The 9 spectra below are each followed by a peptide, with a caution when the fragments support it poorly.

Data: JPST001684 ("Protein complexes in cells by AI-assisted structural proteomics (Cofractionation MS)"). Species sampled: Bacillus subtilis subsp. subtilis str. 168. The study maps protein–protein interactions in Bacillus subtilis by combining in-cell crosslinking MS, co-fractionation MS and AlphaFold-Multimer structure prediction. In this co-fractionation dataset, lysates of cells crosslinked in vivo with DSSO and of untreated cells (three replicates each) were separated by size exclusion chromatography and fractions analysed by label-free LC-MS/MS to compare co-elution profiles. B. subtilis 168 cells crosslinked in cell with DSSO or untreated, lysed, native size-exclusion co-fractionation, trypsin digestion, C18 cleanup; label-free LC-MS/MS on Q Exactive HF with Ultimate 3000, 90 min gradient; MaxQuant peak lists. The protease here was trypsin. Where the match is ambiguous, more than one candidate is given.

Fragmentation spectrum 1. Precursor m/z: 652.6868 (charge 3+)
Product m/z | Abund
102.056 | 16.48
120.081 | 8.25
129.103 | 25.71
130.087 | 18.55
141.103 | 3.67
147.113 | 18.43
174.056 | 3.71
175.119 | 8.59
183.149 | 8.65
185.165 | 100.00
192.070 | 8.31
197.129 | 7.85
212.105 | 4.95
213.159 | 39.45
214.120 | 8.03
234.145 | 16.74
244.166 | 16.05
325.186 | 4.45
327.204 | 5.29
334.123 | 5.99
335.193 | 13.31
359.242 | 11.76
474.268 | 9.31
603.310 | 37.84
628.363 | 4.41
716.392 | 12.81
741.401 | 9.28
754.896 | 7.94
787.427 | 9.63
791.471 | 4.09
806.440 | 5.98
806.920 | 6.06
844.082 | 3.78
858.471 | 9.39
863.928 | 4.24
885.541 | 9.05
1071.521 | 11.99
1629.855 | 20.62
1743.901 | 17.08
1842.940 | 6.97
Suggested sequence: IVNPLGQPVDGLGPILTSK and a calcium ion in place of two protons (+37.947 Da), position not fixed by the fragments
Certainty: 40%
Not ruled out: other (60%)
Annotated peaks: 129.103 -> y1-H2O; 130.087 -> y1-NH3; 147.113 -> y1; 185.165 -> a2; 197.129 -> int PV; 212.105 -> int NP; 213.159 -> b2; 214.120 -> int VN; 234.145 -> y2; 325.186 -> int NPL; 327.204 -> b3; 335.193 -> y3; 806.920 -> y16-NH3++; 885.541 -> y9; 1071.521 -> b10; 1629.855 -> y16; 1743.901 -> y17

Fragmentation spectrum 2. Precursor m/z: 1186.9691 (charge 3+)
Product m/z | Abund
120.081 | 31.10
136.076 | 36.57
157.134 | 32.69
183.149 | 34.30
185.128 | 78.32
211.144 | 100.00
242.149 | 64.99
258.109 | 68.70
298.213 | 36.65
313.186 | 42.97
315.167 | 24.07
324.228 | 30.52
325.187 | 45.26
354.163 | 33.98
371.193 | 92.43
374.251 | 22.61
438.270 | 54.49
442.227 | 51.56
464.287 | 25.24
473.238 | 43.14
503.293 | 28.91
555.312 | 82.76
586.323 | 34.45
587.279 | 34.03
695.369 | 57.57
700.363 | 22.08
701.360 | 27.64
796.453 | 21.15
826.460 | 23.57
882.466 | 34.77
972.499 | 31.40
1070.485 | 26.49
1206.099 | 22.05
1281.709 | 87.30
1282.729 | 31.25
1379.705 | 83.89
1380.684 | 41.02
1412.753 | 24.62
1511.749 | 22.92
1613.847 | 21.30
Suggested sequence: IALQELSAPLIPVFENITVMPLVGTIDT[Phospho]ERAK
Certainty: 85%
Not ruled out: other (15%)
Calculated mass: 3557.8820 Da
Annotated peaks: 120.081 -> immonium F; 157.134 -> a2; 185.128 -> b2; 298.213 -> b3; 313.186 -> int ALQ; 324.228 -> int PLI; 371.193 -> int LQE; 374.251 -> y3; 442.227 -> int ALQE; 473.238 -> int PVFE; 503.293 -> y4; 555.312 -> b5; 587.279 -> int PVFEN; 700.363 -> int PVFENI; 701.360 -> y6-H3PO4; 826.460 -> b8; 1070.485 -> y9; 1281.709 -> y12-H3PO4; 1412.753 -> y13-H3PO4

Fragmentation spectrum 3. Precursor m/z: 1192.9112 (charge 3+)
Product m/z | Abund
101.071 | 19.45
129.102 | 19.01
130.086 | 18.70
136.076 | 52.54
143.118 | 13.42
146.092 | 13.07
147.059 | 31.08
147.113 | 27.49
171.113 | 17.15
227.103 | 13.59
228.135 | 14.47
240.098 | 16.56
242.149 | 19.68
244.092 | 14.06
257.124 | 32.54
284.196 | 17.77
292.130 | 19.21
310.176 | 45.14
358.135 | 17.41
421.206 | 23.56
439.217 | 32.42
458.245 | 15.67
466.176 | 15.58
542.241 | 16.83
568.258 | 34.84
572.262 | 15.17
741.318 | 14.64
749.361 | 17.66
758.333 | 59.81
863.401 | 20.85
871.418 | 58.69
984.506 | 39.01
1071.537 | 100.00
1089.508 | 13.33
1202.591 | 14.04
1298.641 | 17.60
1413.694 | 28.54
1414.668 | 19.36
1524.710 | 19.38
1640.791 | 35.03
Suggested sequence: GILC[+71.0371]YQNPEISDIQQYVQDNLSLLW[+3.9949]EEYK
Certainty: 40%
Not ruled out: other (60%)
Annotated peaks: 101.071 -> immonium Q; 129.102 -> y1-H2O; 130.086 -> y1-NH3; 136.076 -> immonium Y; 143.118 -> a2; 147.113 -> y1; 171.113 -> b2; 227.103 -> int PE; 228.135 -> int VQ; 242.149 -> int IQ; 244.092 -> int QD; 257.124 -> int QQ; 284.196 -> b3; 292.130 -> int YQ; 310.176 -> y2; 358.135 -> int QDN; 421.206 -> y3-H2O; 439.217 -> y3; 458.245 -> b4; 466.176 -> int C[+71.0371]YQ; 542.241 -> int PEISD; 568.258 -> y4; 741.318 -> y5-NH3; 749.361 -> b6; 758.333 -> y5; 863.401 -> b7; 871.418 -> y6; 984.506 -> y7; 1071.537 -> y8; 1089.508 -> b9; 1202.591 -> b10; 1298.641 -> y10; 1413.694 -> y11; 1414.668 -> y23++; 1524.710 -> y12-NH3; 1640.791 -> y13

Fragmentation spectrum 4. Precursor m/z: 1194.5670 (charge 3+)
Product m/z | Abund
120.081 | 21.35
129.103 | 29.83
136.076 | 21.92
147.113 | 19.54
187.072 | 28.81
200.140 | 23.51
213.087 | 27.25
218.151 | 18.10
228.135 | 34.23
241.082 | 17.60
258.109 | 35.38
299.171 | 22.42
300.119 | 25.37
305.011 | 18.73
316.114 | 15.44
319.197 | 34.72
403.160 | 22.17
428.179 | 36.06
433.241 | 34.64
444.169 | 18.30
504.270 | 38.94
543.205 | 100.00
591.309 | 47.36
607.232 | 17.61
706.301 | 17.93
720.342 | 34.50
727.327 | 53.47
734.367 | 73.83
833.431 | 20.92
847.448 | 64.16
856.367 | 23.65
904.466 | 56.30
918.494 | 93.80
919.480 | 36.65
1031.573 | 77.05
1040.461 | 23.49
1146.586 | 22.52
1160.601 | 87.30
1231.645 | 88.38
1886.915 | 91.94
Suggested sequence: GEEQYVFADC[+71.0371]AINIAPDSQDLAEIAIE[+14.0157]SANTAK
Certainty: 40%
Not ruled out: other (60%)
Annotated peaks: 120.081 -> immonium F; 129.103 -> y1-H2O; 136.076 -> immonium Y; 147.113 -> y1; 187.072 -> b2; 200.140 -> y2-H2O; 213.087 -> int PD; 218.151 -> y2; 228.135 -> int IN; 258.109 -> int EQ; 299.171 -> int AIN; 300.119 -> int PDS; 316.114 -> b3; 319.197 -> y3; 428.179 -> int PDSQ; 433.241 -> y4; 444.169 -> b4; 504.270 -> y5; 543.205 -> int PDSQD; 591.309 -> y6; 607.232 -> b5; 706.301 -> b6; 734.367 -> y7; 847.448 -> y8; 918.494 -> y9; 1031.573 -> y10; 1160.601 -> y11; 1231.645 -> y12; 1886.915 -> y18

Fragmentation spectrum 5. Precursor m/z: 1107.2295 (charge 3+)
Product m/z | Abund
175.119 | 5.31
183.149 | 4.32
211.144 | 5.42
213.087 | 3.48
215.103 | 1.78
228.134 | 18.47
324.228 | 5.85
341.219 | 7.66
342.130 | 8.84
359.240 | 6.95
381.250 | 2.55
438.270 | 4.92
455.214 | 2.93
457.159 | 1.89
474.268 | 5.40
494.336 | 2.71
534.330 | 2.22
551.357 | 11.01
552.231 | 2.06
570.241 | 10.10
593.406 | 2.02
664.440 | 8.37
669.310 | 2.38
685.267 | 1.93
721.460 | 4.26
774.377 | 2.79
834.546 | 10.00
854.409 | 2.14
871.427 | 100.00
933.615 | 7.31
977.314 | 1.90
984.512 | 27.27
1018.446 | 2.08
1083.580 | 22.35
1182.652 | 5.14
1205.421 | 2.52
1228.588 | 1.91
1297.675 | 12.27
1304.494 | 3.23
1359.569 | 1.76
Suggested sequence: no peptide assigned

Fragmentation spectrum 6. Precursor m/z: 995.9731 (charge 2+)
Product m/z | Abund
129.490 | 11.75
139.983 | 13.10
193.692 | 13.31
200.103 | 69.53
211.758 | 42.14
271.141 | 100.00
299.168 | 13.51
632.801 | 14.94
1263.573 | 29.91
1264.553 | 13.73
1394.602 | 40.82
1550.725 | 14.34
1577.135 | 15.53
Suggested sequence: AQAVAGVMGGAESE[Methyl]VQEDTK
Certainty: 10%
Not ruled out: AQAVAGVMGGAESEVQE[Methyl]DTK (10%); AQAVAGVMGGAE[Methyl]SEVQEDTK (10%); AQAVAGVMGGAESEVQED[Methyl]TK (5%); other (65%)
Too few site-determining ions to place the modification firmly.
Annotated peaks (first sequence): 200.103 -> b2; 271.141 -> b3; 1263.573 -> y12; 1394.602 -> y13; 1550.725 -> y15

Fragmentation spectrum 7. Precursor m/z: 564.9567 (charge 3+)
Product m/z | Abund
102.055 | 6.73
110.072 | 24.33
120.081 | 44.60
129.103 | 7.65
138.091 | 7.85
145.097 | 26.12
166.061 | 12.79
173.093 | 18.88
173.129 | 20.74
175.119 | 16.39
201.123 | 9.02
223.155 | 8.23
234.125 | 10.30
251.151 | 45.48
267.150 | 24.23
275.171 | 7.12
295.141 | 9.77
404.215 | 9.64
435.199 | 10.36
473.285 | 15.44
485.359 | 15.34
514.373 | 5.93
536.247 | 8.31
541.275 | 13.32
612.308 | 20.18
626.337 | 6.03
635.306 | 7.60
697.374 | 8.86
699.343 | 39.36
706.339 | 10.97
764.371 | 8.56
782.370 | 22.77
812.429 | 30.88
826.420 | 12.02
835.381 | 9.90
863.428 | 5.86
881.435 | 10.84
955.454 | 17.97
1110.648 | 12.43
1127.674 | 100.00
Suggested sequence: no reliable match

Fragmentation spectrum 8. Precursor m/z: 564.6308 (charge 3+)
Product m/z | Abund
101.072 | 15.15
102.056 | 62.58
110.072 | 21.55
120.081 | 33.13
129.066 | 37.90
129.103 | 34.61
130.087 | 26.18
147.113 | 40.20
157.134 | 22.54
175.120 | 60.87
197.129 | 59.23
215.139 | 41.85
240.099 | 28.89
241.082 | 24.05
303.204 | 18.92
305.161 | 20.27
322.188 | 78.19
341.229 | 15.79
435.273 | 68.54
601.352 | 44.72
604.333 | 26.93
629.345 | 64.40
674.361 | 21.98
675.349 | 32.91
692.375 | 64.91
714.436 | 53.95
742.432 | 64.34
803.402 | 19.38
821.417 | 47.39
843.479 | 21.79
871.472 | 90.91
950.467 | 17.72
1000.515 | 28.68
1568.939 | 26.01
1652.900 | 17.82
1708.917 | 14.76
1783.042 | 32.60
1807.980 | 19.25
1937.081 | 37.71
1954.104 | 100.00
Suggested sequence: unassigned

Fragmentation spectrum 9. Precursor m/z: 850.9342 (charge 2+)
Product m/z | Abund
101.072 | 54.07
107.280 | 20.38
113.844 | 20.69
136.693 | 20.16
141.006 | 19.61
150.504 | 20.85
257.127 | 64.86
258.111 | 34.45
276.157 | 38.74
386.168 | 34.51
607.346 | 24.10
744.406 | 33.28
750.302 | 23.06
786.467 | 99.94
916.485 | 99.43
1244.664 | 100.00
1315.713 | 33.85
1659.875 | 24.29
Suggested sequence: AGQEASQIATHFALEK
Certainty: 90%
Not ruled out: none
Calculated mass: 1699.8529 Da | Peptide ends: one end was not made by the enzyme
Annotated peaks: 101.072 -> a2; 257.127 -> b3; 258.111 -> int QE; 276.157 -> y2; 386.168 -> b4; 607.346 -> y5; 744.406 -> y6; 916.485 -> y8; 1244.664 -> y11; 1315.713 -> y12